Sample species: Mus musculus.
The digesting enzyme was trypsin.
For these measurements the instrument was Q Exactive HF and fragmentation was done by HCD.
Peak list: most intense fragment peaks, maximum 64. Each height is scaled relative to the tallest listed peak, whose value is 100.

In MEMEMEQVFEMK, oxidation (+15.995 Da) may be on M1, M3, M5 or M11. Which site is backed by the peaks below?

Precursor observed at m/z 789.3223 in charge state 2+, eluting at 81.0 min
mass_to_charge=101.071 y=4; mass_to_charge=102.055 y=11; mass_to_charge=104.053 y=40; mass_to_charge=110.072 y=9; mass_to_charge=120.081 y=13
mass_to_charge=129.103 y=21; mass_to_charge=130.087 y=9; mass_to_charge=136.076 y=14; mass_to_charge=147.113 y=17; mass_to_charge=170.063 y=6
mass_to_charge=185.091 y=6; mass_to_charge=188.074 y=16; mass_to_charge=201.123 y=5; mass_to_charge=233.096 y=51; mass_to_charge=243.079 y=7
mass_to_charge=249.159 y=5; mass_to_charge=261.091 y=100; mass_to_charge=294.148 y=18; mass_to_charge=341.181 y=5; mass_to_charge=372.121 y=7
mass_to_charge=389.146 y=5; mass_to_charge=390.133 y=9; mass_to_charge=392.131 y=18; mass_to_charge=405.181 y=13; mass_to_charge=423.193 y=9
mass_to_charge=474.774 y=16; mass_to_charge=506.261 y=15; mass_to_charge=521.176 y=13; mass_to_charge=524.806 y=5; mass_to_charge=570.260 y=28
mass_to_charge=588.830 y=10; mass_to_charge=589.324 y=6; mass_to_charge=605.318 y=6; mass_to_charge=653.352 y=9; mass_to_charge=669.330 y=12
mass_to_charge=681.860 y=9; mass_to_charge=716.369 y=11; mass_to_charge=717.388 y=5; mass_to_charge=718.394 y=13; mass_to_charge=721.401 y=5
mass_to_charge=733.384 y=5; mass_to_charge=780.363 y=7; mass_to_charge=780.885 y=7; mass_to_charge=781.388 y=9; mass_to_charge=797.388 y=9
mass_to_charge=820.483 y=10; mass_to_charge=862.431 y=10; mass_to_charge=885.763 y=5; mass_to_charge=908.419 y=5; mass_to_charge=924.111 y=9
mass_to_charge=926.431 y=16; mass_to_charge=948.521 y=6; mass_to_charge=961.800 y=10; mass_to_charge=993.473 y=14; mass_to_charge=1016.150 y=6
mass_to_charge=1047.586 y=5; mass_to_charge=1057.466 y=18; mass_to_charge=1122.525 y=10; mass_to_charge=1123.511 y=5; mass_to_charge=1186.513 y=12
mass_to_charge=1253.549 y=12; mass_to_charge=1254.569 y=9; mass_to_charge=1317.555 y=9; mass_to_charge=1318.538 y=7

The position is M11, as in MEMEMEQVFEM[+15.9949]K. Agreement with y2 at 294.148, y4 at 570.260 and y7 at 926.431 is found for M11 but not for M5. Localization to M11 is in line with y2 at 294.148, b3 at 392.131 and y4 at 570.260; localization to M3 is not. Placement on M11 fits b2 at 261.091, b3 at 392.131 and y4 at 570.260; placement on M1 does not.

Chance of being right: 99%
What each peak is:
101.071 Imm-Q
102.055 Imm-E
104.053 Imm-M
120.081 Imm-F
129.103 y1-H2O
130.087 y1-NH3
147.113 y1
233.096 a2
243.079 b2-H2O
261.091 b2
294.148 y2
372.121 internal EME-H2O
389.146 internal MEQ
390.133 internal EME
392.131 b3
405.181 y3-H2O
423.193 y3
506.261 y4-CH4SO
521.176 b4
570.260 y4
669.330 y5
733.384 y6-CH4SO
780.363 y6-NH3
797.388 y6
862.431 y7-CH4SO
908.419 y7-H2O
926.431 y7
993.473 y8-CH4SO
1057.466 y8
1186.513 y9
1253.549 y10-CH4SO
1317.555 y10